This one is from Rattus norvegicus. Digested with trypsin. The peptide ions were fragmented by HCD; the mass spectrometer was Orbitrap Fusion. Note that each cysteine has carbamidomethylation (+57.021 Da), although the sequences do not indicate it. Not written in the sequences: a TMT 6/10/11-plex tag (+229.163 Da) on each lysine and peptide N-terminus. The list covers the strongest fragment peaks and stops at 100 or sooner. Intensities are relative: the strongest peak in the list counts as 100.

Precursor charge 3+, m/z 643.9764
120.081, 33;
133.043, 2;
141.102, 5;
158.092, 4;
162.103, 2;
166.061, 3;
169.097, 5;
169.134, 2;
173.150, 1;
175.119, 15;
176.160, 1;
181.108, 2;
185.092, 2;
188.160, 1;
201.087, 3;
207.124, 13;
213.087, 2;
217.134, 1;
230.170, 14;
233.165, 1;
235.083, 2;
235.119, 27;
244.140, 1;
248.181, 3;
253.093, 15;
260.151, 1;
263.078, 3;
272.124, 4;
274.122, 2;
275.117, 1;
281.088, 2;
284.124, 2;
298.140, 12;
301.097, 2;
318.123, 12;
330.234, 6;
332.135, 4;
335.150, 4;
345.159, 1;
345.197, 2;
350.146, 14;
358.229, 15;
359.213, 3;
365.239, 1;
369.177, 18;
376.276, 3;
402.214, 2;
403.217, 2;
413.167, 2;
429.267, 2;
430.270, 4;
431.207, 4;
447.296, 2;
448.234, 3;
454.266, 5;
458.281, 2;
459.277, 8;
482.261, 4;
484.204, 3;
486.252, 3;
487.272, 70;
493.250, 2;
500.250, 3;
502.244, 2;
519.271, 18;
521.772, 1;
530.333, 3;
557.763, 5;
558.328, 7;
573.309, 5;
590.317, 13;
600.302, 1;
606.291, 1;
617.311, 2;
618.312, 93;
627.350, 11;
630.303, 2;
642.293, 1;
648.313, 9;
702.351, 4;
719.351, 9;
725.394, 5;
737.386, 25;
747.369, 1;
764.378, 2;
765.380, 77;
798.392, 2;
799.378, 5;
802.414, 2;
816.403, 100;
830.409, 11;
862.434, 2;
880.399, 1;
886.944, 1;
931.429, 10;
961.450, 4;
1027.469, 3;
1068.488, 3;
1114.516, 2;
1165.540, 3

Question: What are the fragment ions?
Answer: imm. F = 120.081, imm. C(cam) = 133.043, int PA-CO = 141.102, y1-NH3 = 158.092, int PA = 169.097, y1 = 175.119, int DP-CO = 185.092, int AE = 201.087, int PH-CO = 207.124, int DP = 213.087, tag ion = 230.170, int PH = 235.119, int HD = 253.093, int AEA = 272.124, int LC = 274.122, int DPA = 284.124, int PAE = 298.140, y2-NH3 = 318.123, a1 = 330.234, y2 = 335.150, int ALC = 345.159, int PHD = 350.146, b1 = 358.229, int PAEA = 369.177, int DPAE = 413.167, y3-NH3 = 431.207, y3 = 448.234, a2 = 459.277, int PAEAL = 482.261, b2 = 487.272, b6²⁺ = 500.250, y4-NH3 = 502.244, y4 = 519.271, b7²⁺ = 557.763, a3 = 590.317, b3-H2O = 600.302, b8²⁺ = 606.291, b3 = 618.312, y5-H2O = 630.303, int PAEALC = 642.293, y5 = 648.313, y6 = 719.351, a4 = 737.386, b4-H2O = 747.369, b4 = 765.380, b12²⁺ = 798.392, y7-NH3 = 799.378, y7 = 816.403, b5 = 862.434, y8 = 931.429, y9 = 1068.488, b7 = 1114.516, y10 = 1165.540

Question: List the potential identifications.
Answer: QEMFPHDPAEALCR [99%]

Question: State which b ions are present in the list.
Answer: b1, b2, b3, b4, b5, b6, b7, b8 and b12.

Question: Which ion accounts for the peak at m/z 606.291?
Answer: m/z 606.291 corresponds to b8²⁺, i.e. the first 8 residues (QEMFPHDP), charge 2+.

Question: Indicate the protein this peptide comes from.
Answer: Protein phosphatase 1E (Ppm1e, Q80Z30), residues 292 to 305.